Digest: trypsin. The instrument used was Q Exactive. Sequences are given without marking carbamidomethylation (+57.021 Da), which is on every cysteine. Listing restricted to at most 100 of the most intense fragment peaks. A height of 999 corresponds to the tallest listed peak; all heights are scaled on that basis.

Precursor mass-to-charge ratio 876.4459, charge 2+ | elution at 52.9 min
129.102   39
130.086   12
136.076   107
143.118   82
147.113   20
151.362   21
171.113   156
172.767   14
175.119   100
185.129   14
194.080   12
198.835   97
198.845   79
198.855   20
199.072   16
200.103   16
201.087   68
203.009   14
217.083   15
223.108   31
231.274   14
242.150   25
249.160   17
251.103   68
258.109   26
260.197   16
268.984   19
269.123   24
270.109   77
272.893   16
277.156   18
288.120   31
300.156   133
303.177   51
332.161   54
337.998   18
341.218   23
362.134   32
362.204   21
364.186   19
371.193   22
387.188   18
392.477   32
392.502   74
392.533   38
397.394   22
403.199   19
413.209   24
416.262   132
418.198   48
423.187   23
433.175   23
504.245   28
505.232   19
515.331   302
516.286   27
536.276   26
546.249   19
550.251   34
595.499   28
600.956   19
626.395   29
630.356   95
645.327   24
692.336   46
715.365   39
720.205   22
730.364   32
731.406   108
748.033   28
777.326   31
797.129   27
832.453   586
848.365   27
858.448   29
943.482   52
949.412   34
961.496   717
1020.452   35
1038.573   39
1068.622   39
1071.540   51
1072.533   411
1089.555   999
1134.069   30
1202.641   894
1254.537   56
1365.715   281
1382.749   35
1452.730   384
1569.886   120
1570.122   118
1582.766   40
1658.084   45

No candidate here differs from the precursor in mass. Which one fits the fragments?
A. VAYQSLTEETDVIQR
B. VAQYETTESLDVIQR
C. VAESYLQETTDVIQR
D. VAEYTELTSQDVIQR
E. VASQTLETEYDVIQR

Result: C, VAESYLQETTDVIQR. Matched b and y ions by option: 7 for A, 7 for B, 16 for C, 9 for D and 6 for E.

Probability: 99%
Fragment ions: imm. Y at 136.08; a2 at 143.12; b2 at 171.11; y1 at 175.12; int ES-H2O at 199.07; int AE at 201.09; int ES at 217.08; int SY-CO at 223.11; int LQ at 242.15; int YL-CO at 249.16; int SY at 251.10; int QE at 258.11; int AES-H2O at 270.11; int YL at 277.16; int AES at 288.12; b3 at 300.16; y2 at 303.18; int VIQ at 341.22; int SYL at 364.19; int LQE at 371.19; b4 at 387.19; y3 at 416.26; y4 at 515.33; y9-H2O++ at 536.28; b5 at 550.25; y5 at 630.36; b6-H2O at 645.33; y6 at 731.41; y7 at 832.45; y8-H2O at 943.48; y8 at 961.50; y9-H2O at 1071.54; y9-NH3 at 1072.53; y9 at 1089.56; y10 at 1202.64; y11 at 1365.72; y12 at 1452.73